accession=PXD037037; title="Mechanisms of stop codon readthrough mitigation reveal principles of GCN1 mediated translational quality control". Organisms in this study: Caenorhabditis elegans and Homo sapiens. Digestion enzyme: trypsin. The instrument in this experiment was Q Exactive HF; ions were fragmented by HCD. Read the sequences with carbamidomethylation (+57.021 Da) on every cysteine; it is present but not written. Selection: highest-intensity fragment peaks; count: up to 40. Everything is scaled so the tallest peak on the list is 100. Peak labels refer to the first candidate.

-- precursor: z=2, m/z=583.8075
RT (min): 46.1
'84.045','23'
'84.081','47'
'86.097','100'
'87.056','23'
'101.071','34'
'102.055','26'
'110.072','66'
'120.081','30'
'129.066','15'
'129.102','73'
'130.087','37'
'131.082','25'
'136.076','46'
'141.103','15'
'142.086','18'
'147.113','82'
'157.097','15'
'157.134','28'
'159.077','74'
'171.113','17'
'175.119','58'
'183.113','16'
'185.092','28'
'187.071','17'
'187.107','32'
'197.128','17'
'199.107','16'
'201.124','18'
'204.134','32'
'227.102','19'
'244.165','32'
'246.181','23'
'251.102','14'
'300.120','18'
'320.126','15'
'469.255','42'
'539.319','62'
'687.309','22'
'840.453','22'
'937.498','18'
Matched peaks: 147.11 -> y1; 244.17 -> y2; 539.32 -> y5; 840.45 -> y8; 937.50 -> y9; 469.26 -> y9^2; 159.08 -> b2; 129.10 -> y1-18; 130.09 -> y1-17; 131.08 -> a2; 300.12 -> internal PSD; 84.08 -> imm(K-17)
Peptide call: SAAPSDVPPTPK
Reliability: 99%
Chemical formula: C51H83N13O18; Monoisotopic mass: 1165.5979 Da; Mass error: +2.2 ppm; Explained intensity: 40%; Cleavages seen: 6 of 11; From protein: Aggrecan core protein (CELE_T23E7.2, H2KZS2); Residues: 375-386; Order not fixed by the main ion series: S1-A2, S5-V7, P8-T10